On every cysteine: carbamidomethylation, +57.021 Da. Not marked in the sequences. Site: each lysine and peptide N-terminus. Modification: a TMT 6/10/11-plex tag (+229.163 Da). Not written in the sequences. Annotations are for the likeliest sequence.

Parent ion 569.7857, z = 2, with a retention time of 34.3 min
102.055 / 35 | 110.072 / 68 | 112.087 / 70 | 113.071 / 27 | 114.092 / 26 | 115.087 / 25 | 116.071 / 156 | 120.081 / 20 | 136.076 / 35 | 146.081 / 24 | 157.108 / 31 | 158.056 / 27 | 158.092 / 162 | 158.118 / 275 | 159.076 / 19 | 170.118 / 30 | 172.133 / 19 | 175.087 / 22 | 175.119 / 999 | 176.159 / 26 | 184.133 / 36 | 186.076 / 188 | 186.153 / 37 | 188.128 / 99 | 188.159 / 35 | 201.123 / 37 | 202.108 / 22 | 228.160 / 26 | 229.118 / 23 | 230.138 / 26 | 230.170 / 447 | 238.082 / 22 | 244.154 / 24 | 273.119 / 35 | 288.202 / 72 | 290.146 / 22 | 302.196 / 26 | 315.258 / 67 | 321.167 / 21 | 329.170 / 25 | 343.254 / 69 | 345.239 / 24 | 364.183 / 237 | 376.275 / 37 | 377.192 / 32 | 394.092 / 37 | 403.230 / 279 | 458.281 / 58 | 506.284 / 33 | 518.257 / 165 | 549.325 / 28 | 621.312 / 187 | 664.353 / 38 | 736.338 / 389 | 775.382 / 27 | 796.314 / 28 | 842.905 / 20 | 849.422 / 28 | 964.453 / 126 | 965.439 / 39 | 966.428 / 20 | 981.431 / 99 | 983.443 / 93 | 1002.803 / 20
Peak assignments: y1 = 175.119, whole tag = 230.170, b4 = 736.338, y3 = 403.230, b3 = 621.312, y4 = 518.257, y1-NH3 = 158.092, b6 = 964.453, immonium R-NH3 = 112.087, b1 = 343.254, a1 = 315.258, int(M[+31.9898]DD) = 394.092, int(DL-CO) = 201.123, y2-NH3 = 273.119, b2 = 506.284, y1-H2O = 157.108, b5 = 849.422, y6 = 796.314, int(DL) = 229.118, y2 = 290.146
Hits: {"LM[+31.9898]DDLDR": 0.90}
Molecular formula: C43[13C]4H80N11[15N]O18S; Monoisotopic mass: 1137.5539 Da; Precursor mass error: +2.6 ppm; Backbone bonds with an ion: 6 of 6; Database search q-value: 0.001; Taxon: Mus musculus; Measured neutral mass: 1137.557 Da; Residues whose order the peaks leave open: none

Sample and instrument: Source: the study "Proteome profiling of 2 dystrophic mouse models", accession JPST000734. The sample was taken from Mus musculus. The sample: strain: C57BL/6 background; material: tibialis anterior muscle; health: mixed: healthy and Duchenne muscular dystrophy models; time: 16 weeks of age; multiplexed genotypes: wild type, mdx, mdx52 (3 mice each); fraction: IEF fraction 10. Digestion of the proteins employed trypsin. Spectra were recorded on Q Exactive using HCD fragmentation.